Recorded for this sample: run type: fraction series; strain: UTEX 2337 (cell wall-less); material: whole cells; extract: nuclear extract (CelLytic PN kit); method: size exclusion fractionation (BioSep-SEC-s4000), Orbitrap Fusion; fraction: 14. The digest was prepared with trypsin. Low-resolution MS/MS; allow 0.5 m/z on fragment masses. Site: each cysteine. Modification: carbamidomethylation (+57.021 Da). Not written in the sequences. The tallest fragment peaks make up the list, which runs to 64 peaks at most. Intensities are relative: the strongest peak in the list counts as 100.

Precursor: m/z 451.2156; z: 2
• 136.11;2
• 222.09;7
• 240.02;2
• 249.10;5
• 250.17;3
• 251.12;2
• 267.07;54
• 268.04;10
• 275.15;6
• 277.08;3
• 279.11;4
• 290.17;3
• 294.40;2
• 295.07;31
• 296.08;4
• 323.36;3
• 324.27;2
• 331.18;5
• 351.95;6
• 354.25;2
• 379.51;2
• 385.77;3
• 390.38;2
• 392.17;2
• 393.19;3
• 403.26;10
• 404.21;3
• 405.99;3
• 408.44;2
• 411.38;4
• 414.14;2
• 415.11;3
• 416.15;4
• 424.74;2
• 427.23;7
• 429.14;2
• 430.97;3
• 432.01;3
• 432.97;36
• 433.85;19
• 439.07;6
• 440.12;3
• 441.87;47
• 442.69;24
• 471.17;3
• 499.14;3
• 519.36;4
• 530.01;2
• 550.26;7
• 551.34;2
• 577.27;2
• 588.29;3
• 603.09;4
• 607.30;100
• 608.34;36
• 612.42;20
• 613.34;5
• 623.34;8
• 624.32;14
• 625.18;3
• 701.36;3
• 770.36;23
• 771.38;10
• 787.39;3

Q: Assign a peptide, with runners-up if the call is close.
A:
1. MYGFLDR	0.98

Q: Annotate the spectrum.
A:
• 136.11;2 [Imm-Y]
• 222.09;7 [unassigned]
• 240.02;2 [unassigned]
• 249.10;5 [unassigned]
• 250.17;3 [unassigned]
• 251.12;2 [unassigned]
• 267.07;54 [a2]
• 268.04;10 [unassigned]
• 275.15;6 [unassigned]
• 277.08;3 [b2-H2O]
• 279.11;4 [unassigned]
• 290.17;3 [y2]
• 294.40;2 [unassigned]
• 295.07;31 [b2]
• 296.08;4 [unassigned]
• 323.36;3 [unassigned]
• 324.27;2 [unassigned]
• 331.18;5 [unassigned]
• 351.95;6 [unassigned]
• 354.25;2 [unassigned]
• 379.51;2 [unassigned]
• 385.77;3 [unassigned]
• 390.38;2 [unassigned]
• 392.17;2 [unassigned]
• 393.19;3 [unassigned]
• 403.26;10 [y3]
• 404.21;3 [y3 13C]
• 405.99;3 [unassigned]
• 408.44;2 [unassigned]
• 411.38;4 [unassigned]
• 414.14;2 [unassigned]
• 415.11;3 [unassigned]
• 416.15;4 [unassigned]
• 424.74;2 [unassigned]
• 427.23;7 [unassigned]
• 429.14;2 [unassigned]
• 430.97;3 [unassigned]
• 432.01;3 [unassigned]
• 432.97;36 [unassigned]
• 433.85;19 [unassigned]
• 439.07;6 [unassigned]
• 440.12;3 [unassigned]
• 441.87;47 [precursor-H2O++]
• 442.69;24 [unassigned]
• 471.17;3 [a4]
• 499.14;3 [b4]
• 519.36;4 [unassigned]
• 530.01;2 [unassigned]
• 550.26;7 [y4]
• 551.34;2 [y4 13C]
• 577.27;2 [unassigned]
• 588.29;3 [unassigned]
• 603.09;4 [unassigned]
• 607.30;100 [y5]
• 608.34;36 [y5 13C]
• 612.42;20 [b5]
• 613.34;5 [b5 13C]
• 623.34;8 [unassigned]
• 624.32;14 [unassigned]
• 625.18;3 [unassigned]
• 701.36;3 [unassigned]
• 770.36;23 [y6]
• 771.38;10 [y6 13C]
• 787.39;3 [unassigned]

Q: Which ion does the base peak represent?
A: The identity of the m/z 607.30 peak is y5: the last 5 residues (GFLDR), charge 1+.